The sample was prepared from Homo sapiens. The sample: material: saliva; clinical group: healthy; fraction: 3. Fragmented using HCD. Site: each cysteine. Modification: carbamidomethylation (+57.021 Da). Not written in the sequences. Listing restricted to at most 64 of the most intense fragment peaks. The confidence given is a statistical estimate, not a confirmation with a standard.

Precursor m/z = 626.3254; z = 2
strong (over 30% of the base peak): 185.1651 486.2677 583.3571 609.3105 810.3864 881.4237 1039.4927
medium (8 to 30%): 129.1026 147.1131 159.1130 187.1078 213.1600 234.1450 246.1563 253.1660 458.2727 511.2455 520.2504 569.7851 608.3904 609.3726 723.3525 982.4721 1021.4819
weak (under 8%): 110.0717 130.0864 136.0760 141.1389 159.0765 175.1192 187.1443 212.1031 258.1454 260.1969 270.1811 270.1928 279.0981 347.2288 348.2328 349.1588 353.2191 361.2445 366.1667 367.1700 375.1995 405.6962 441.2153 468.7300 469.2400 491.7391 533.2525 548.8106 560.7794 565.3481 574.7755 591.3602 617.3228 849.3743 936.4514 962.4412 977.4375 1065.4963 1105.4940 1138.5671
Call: LVGTASNPHEAR (99%)
PTMs: none
Calculated monoisotopic mass: 1250.6367 Da
Intensity explained: 57%
From protein: N-acetyllactosaminide beta-1,3-N-acetylglucosaminyltransferase 3 (B3GNT3, Q9Y2A9)
Position in protein: 146-157
Measured neutral mass: 1250.636 Da
Residues whose order the peaks leave open: P8-H9
Annotation: 110.0717 immonium H | 159.0765 int. GT | 175.1192 y1 | 185.1651 a2 | 212.1031 int. NP | 213.1600 b2 | 246.1563 y2 | 258.1454 int. VGT | 270.1811 b3 | 353.2191 b4-H2O | 375.1995 y3 | 405.6962 y7^2 | 441.2153 y8^2 | 491.7391 y9^2 | 511.2455 y10-H2O^2 | 520.2504 y10^2 | 560.7794 y11-H2O^2 | 569.7851 y11^2 | 609.3105 y5 | 617.3228 p-H2O^2 | 723.3525 y6 | 810.3864 y7 | 881.4237 y8 | 982.4721 y9 | 1021.4819 y10-H2O | 1039.4927 y10 | 1138.5671 y11